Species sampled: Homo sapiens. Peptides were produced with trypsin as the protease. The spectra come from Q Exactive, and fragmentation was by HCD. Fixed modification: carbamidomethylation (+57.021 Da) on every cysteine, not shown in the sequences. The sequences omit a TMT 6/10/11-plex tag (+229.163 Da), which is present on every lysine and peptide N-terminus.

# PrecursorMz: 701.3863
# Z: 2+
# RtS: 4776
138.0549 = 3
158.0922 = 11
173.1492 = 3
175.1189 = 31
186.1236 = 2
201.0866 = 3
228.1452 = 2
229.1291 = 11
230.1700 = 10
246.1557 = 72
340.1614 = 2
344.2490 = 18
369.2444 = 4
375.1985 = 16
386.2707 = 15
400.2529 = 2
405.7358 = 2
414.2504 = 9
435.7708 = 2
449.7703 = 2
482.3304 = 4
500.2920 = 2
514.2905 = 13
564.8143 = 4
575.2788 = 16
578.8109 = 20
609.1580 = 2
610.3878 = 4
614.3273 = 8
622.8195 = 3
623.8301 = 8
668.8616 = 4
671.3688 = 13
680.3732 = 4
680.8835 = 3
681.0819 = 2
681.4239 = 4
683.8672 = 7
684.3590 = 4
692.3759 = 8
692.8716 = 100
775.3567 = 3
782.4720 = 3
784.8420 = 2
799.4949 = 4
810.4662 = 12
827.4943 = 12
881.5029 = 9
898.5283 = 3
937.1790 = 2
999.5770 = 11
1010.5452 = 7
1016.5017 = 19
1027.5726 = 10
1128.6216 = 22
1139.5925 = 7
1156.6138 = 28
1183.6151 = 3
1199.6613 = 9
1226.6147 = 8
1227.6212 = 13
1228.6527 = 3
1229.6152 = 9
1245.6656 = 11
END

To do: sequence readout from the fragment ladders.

Precursor m/z 701.3863, charge 2+, neutral mass 1400.758 Da.

y series, read from the C-terminus, beginning at water plus a proton (19.018):
y1 175.1189: +156.1011 = R
y2 246.1557: +71.0368 = A
y3 375.1985: +129.0428 = E
y5 575.2788: +200.0803 = possibly A + E (order not shown)
y7 775.3567: +200.0779 = possibly A + E (order not shown)
y9 1016.5017: +241.1450 = possibly L/I + Q (order not shown)
Remaining mass between the last y ion and MH+: 385.26 = R with the terminal +229.16

b series, N-terminal end first, starting from the mass of a proton (1.007):
b1 386.2707: +385.2634 = R with the terminal +229.16
b 827.4943: +441.2236 = an unresolved gap
b 898.5283: +71.0340 = A
b 1027.5726: +129.0443 = E
b 1156.6138: +129.0412 = E
Step from the final b ion to the whole peptide (MH+ - H2O): 227.14 = possibly A + R, or L/I + N, or Q + V (order not shown)

These singly charged ions give only part of the sequence: R<gap 241.1450><gap 200.0779>AEEAR.

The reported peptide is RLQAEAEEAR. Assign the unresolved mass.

241.1450 = LQ (calculated 241.143)
200.0779 = AE (calculated 200.080)
Calculated mass 1400.757 Da; observed 1400.758 Da.

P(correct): 0.99
Fragment matches: 158.0922 = y1-NH3; 175.1189 = y1; 201.0866 = int(AE); 228.1452 = y2-H2O; 229.1291 = y2-NH3; 230.1700 = cleaved tag; 246.1557 = y2; 375.1985 = y3; 386.2707 = b1; 405.7358 = b5-NH3 2+; 414.2504 = b5 2+; 449.7703 = b6 2+; 482.3304 = b2-NH3; 514.2905 = b7 2+; 575.2788 = y5; 578.8109 = b8 2+; 610.3878 = b3-NH3; 614.3273 = b9 2+; 681.4239 = b4-NH3; 692.3759 = precursor-H2O 2+; 692.8716 = precursor-NH3 2+; 775.3567 = y7; 799.4949 = a5; 810.4662 = b5-NH3; 827.4943 = b5; 881.5029 = b6-NH3; 898.5283 = b6; 999.5770 = a7; 1010.5452 = b7-NH3; 1016.5017 = y9; 1027.5726 = b7; 1128.6216 = a8; 1139.5925 = b8-NH3; 1156.6138 = b8